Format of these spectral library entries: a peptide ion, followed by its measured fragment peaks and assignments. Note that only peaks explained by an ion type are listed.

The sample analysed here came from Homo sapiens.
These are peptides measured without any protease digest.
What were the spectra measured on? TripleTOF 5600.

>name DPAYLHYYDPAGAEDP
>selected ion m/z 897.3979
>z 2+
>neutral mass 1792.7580
[116.07,89] <y1>
[213.09,42] <b2>
[231.10,61] <y2>
[284.12,32] <b3>
[541.22,72] <y6-H2O>
[579.23,33] <internal HYYD>
[682.30,41] <b12^2>
[697.33,52] <b6>
[860.40,62] <b7>
[1023.45,93] <b8>
[1138.48,100] <b9>
[1306.56,63] <b11>
[1363.62,60] <b12>
[1434.64,35] <b13>
Estimated probability: 0.99